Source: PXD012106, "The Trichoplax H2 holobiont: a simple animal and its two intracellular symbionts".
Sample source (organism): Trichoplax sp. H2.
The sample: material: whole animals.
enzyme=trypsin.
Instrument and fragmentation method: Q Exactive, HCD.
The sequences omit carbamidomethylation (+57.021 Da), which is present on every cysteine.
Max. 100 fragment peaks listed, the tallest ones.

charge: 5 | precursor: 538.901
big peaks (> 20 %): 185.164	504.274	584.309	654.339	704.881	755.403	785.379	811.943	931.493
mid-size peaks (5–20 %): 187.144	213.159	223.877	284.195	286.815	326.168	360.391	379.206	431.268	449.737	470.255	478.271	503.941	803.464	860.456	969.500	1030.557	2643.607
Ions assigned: 431.268 (y3); 860.456 (y7); 931.493 (y8); 1030.557 (y9); 584.309 (y10++); 704.881 (y13++); 470.255 (y13+++); 755.403 (y14++); 503.941 (y14+++); 811.943 (y15++); 654.339 (b6); 785.379 (b7); 449.737 (b8++); 969.500 (b9); 185.164 (int VI-CO); 213.159 (int VI); 284.195 (int LAV); 326.168 (int PDI); 379.206 (int GALH)
Leading candidate: AEKPDIMLAVITGALHVASNDIQKR
Conf.: 99%
Mods: none
Formula: C117H200N34O36S
Residues the ladder does not order: A1-I6, G13-L15, S19-I22, Q23-R25